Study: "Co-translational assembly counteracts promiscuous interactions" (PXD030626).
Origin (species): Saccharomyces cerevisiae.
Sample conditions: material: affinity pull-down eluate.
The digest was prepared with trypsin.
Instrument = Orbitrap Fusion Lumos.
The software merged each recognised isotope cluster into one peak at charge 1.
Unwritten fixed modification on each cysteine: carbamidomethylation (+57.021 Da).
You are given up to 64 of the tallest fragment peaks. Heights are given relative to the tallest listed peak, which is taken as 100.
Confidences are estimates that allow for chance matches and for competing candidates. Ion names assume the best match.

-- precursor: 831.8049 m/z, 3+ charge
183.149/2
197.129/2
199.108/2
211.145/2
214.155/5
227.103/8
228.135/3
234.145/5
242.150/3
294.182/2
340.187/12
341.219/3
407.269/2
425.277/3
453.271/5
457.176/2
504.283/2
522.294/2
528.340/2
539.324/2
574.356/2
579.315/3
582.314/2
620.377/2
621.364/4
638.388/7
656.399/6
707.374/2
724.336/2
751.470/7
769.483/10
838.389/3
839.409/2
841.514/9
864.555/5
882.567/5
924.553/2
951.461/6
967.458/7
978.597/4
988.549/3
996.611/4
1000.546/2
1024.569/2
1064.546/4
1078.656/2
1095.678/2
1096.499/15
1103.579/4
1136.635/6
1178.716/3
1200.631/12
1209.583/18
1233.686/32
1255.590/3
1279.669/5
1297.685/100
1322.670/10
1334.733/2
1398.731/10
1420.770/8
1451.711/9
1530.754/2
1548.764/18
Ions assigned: y2 234.15, y5 574.36, y8 841.51, y9 988.55, y10 1103.58, y11 1200.63, y12 1297.69, y13 1398.73, b2 242.15, b6 656.40, b7 769.48, b8 882.57, b9 996.61, b10 1095.68, y9-64 924.55, y11-64 1136.64, y12-64 1233.69, y12-18 1279.67, y13-64 1334.73, b5-18 539.32, b6-18 638.39, b7-18 751.47, b8-18 864.56, b9-18 978.60, b10-17 1078.66, b11-18 1178.72, a2 214.16, internal TP 199.11, internal LN 228.14, internal LLN 341.22, internal PPDM(ox) 457.18
Likeliest peptide: QIITTVLLNVTPPDM(ox)PGINLISK
ID confidence: 99%
Precursor mass error: +0.2 ppm
Share of listed intensity explained: 61%
Cleavages seen: 13 of 22
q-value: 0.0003
Protein: DNA-directed RNA polymerase I subunit RPA190 (RPA190, P10964)
Protein positions: 730-752
Species: Saccharomyces cerevisiae
Measured neutral mass: 2492.393 Da